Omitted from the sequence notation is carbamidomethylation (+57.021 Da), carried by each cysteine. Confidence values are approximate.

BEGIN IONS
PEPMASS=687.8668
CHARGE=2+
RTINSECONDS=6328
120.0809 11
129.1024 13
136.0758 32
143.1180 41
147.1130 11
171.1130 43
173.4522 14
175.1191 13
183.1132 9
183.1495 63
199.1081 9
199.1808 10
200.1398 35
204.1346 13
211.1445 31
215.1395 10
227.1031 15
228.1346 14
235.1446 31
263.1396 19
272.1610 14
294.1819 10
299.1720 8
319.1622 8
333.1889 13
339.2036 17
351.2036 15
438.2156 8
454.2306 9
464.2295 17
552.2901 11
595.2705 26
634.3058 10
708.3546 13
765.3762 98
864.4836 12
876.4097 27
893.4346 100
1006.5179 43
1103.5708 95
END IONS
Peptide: GLTPLQGLMMGTR, probability 99%
Modified residues: none
Calculated mass: 1373.7159 Da
Precursor error: +2.3 ppm
Bond coverage: 10 of 12
Protein match: Acetate kinase (ackA, Q8RED7)
Protein's organism: Fusobacterium nucleatum
Peptide ends: one end was not made by the enzyme
Order not fixed by the main ion series: G1-L2, G11-T12
Fragment assignments:
mz,ion
143.12,a2
171.11,b2
175.12,y1
183.15,int(PL-CO)
199.11,int(TP)
211.14,int(PL)
215.14,int(LT)
272.16,b3
299.17,int(LQG)
333.19,y3
339.20,int(PLQ)
351.20,b4-H2O
438.22,y8-H2O++
464.23,y4
552.29,y10++
595.27,y5
708.35,y6
765.38,y7
876.41,y8-NH3
893.43,y8
1006.52,y9
1103.57,y10

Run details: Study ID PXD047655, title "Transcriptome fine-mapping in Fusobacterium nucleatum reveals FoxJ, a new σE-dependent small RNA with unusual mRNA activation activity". Sample origin: Fusobacterium nucleatum subsp. nucleatum ATCC 23726. Recorded for this sample: strain: ATCC 23726; material: cells; genome: NZ_CP028109.1. Protease: trypsin. How were the spectra acquired? On Orbitrap Fusion, using HCD.